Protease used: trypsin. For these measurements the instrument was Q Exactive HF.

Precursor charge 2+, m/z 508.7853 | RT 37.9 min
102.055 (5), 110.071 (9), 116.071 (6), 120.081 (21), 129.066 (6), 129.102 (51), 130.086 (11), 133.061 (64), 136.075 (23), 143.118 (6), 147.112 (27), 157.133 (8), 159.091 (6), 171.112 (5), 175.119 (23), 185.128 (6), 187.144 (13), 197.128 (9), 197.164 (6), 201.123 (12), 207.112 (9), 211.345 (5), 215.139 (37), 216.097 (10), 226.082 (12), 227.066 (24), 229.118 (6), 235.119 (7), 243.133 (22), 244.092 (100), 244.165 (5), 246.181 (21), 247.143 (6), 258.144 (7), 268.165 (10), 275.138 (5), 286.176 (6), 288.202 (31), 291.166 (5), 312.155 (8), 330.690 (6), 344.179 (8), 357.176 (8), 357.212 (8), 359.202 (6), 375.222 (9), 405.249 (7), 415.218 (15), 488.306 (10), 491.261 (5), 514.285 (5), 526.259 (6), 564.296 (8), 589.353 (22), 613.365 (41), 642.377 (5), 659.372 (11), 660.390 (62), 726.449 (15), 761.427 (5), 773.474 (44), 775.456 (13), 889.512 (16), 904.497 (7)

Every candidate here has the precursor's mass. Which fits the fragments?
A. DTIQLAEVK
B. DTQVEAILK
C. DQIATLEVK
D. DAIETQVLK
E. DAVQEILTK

C, sequence DQIATLEVK. Counting the matched b and y ions gives 3 for A, 1 for B, 9 for C, 2 for D and 1 for E.

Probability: 0.99
Identified fragments: 147.112 -> y(1), 246.181 -> y(2), 375.222 -> y(3), 488.306 -> y(4), 589.353 -> y(5), 660.390 -> y(6), 773.474 -> y(7), 244.092 -> b(2), 357.176 -> b(3), 129.102 -> y(1)-H2O, 130.086 -> y(1)-NH3, 357.212 -> y(3)-H2O, 286.176 -> y(5)-H2O++, 642.377 -> y(6)-H2O, 226.082 -> b(2)-H2O, 227.066 -> b(2)-NH3, 216.097 -> a(2), 344.179 -> internal TLE, 415.218 -> internal ATLE, 102.055 -> imm. E